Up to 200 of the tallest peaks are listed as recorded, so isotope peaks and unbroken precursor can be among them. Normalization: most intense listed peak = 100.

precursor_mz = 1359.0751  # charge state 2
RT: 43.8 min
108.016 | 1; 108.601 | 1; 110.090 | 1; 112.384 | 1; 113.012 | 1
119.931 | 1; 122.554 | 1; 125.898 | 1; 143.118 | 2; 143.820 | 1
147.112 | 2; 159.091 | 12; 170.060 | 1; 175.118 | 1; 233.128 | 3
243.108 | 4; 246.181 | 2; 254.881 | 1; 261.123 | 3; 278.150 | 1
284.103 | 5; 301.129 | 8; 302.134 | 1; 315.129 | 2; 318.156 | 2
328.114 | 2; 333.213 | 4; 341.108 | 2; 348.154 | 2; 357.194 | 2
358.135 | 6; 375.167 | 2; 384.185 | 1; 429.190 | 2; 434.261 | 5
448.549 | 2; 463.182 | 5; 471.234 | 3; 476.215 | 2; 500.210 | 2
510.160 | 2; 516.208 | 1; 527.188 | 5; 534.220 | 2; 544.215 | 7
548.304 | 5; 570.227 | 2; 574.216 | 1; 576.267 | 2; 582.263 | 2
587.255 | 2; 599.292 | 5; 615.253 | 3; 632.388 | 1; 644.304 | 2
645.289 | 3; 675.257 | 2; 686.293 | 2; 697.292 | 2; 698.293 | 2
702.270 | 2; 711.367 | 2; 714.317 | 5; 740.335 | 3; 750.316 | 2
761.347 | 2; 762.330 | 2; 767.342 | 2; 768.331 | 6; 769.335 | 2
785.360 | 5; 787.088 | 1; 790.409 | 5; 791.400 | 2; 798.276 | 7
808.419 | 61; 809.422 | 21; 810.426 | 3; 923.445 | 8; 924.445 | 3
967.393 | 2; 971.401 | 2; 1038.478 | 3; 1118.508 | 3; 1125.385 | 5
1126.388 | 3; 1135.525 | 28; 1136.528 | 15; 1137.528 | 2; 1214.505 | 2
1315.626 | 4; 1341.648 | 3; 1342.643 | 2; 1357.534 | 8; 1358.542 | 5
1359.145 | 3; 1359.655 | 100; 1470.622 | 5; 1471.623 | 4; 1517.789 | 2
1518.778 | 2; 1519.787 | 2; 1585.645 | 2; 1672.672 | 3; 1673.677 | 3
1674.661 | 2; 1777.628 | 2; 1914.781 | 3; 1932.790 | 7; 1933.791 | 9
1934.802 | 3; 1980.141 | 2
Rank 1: AVWNQDAPYSDLC[+119.0041]PDDPYNTSVK
Confidence: 0.90
Mods: cysteinylation on C13; Mass error: -2.4 ppm; Share of listed intensity explained: 60%; Bond coverage: 18 of 22; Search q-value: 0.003; Neutral mass: 2716.136 Da
Explained peaks: 143.118 a2 | 147.112 y1 | 159.091 W immonium | 233.128 int PY-28 | 243.108 int NQ | 246.181 y2 | 261.123 int PY | 301.129 int WN | 302.134 int WN+i | 315.129 int QDA | 328.114 int PDD | 333.213 y3 | 348.154 int PYS | 357.194 b3 | 358.135 int NQD | 375.167 int PYN | 429.190 int WNQ | 434.261 y4 | 463.182 int PYSD | 471.234 b4 | 476.215 int PYNT | 544.215 int WNQD | 548.304 y5 | 576.267 int PYSDL | 582.263 b5-17 | 599.292 b5 | 697.292 b6-17 | 698.293 b6-17+i | 702.270 int PDDPYN | 711.367 y6 | 714.317 b6 | 767.342 b7-18 | 768.331 b7-17 | 769.335 b7-17+i | 785.360 b7 | 790.409 y7-18 | 798.276 int PYSDLC[+119.0041] | 808.419 y7 | 809.422 y7+i | 810.426 y7+2i | 923.445 y8 | 924.445 y8+i | 1038.478 y9 | 1118.508 y10-17 | 1135.525 y10 | 1136.528 y10+i | 1137.528 y10+2i | 1470.622 y12 | 1471.623 y12+i | 1585.645 y13 | 1672.672 y14 | 1673.677 y14+i | 1914.781 y16-18 | 1932.790 y16 | 1933.791 y16+i | 1934.802 y16+2i

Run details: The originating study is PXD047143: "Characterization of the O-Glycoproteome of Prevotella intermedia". Sample origin: Prevotella intermedia ATCC 25611 = DSM 20706. Recorded for this sample: strain: ATCC 25611. Enzymatic digestion was performed using trypsin. The spectra were recorded on Orbitrap Fusion Lumos.